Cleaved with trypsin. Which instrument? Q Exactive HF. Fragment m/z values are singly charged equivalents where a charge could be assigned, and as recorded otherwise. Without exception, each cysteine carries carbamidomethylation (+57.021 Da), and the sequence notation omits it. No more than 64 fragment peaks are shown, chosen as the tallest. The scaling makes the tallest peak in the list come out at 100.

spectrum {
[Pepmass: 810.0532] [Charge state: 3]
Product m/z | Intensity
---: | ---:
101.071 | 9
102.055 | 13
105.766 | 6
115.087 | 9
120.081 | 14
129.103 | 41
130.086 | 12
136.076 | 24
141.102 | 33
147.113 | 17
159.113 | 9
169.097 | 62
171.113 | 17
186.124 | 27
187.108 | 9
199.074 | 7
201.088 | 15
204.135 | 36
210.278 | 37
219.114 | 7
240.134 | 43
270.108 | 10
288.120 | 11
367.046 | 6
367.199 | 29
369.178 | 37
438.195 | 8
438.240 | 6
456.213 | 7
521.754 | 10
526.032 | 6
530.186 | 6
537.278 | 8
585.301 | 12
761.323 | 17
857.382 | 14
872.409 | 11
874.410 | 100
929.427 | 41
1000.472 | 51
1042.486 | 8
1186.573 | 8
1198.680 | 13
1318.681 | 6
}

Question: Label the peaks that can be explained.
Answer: 101.071 = a1; 102.055 = imm. E; 120.081 = imm. F; 129.103 = y1-H2O; 130.086 = y1-NH3; 136.076 = imm. Y; 141.102 = internal PA-CO; 147.113 = y1; 169.097 = internal PA; 171.113 = internal VA; 186.124 = y2-H2O; 187.108 = y2-NH3; 201.088 = internal AE; 204.135 = y2; 219.114 = internal FA; 240.134 = internal PAA; 270.108 = internal AES-H2O; 288.120 = internal AES; 367.199 = y3; 369.178 = internal PAAE; 438.240 = y4; 456.213 = y9-H2O²⁺; 521.754 = b9²⁺; 585.301 = y5; 761.323 = b6; 857.382 = b7-NH3; 872.409 = y8; 874.410 = b7; 929.427 = y9; 1000.472 = y10; 1042.486 = b9; 1186.573 = y12

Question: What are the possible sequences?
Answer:
1. QM(+15.99)RDDVLPAAESVAGSAEFAYGK [firm, 99%]

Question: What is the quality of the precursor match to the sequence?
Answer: The theoretical value, m/z 810.0532, yields a relative error of +0.1 ppm.

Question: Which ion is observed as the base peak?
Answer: The signal at m/z 874.410 is annotated b7: the first 7 residues (QMRDDVL), charge 1+.

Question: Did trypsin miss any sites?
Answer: 1 missed: after R3.

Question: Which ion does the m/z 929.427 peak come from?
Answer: Ion: y9. m/z: 929.427. Corresponds to the last 9 residues (GSAEFAYGK), charge 1+.